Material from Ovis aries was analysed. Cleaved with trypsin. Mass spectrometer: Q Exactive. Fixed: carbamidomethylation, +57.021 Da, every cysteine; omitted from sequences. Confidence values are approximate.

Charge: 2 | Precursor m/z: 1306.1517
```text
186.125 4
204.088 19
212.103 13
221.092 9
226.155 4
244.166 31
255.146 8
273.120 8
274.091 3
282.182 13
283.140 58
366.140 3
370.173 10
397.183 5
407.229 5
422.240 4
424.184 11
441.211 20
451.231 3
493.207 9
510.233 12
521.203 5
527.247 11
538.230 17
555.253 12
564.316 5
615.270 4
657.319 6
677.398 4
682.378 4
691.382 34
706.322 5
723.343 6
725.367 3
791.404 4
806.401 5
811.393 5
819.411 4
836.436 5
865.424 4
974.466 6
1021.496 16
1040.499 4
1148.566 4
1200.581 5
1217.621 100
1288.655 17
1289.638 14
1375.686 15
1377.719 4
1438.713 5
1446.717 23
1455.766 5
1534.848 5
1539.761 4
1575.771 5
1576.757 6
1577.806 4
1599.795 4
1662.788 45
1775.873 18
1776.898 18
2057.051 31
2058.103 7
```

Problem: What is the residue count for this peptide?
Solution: Residue count: 26.

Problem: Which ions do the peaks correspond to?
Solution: 1217.621 y11; 283.140 int ANP; 1662.788 y16; 691.382 y6; 244.166 y2; 2057.051 y20; 1446.717 y14; 441.211 b5; 1775.873 y17; 538.230 b6-NH3; 1288.655 y12; 1021.496 y9; 1375.686 y13; 282.182 int PAI; 212.103 int NP; 555.253 b6; 424.184 b5-NH3; 527.247 int PVSQD; 370.173 b4; 273.120 b3; 723.343 b8; 806.401 y7; 564.316 int PANPAI; 407.229 y3; 706.322 b8-NH3; 397.183 int NPAN; 1200.581 y11-NH3; 836.436 b9; 1575.771 y15; 819.411 b9-NH3; 1148.566 b12-NH3; 226.155 y2-H2O; 451.231 int PANPA

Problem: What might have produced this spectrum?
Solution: SANPANPAILSEASAPVSQDGNLYPK [high]